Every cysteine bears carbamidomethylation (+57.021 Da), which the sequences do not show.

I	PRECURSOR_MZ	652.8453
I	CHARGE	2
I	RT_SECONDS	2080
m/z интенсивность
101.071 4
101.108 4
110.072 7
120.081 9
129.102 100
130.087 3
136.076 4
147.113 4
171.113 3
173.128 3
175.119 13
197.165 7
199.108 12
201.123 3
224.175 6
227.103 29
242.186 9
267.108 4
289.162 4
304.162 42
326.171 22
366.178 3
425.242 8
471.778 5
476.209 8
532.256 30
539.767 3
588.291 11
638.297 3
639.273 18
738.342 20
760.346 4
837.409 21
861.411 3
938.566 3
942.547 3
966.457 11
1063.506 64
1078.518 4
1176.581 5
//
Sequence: KLPEVVYGDER, probability 0.99
Modifications: none | Monoisotopic mass: 1303.6772 Da | Precursor error: -0.9 ppm | Protein's organism: Myxococcus xanthus | Residues whose order the peaks leave open: G8-D9
Labelled peaks: 175.119 is y1, 304.162 is y2, 476.209 is y4, 639.273 is y5, 738.342 is y6, 837.409 is y7, 966.457 is y8, 1063.506 is y9, 532.256 is y9²⁺, 1176.581 is y10, 242.186 is b2, 224.175 is b2-H2O, 101.108 is a1, 199.108 is int PE-CO, 227.103 is int PE, 326.171 is int PEV, 425.242 is int PEVV, 136.076 is imm(Y)

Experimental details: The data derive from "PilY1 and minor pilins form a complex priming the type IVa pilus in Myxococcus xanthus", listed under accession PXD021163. This sample is of Myxococcus xanthus DK 1622 origin. Recorded for this sample: strain: DK1622 derivative. Proteolysis: trypsin. The instrument was Q Exactive.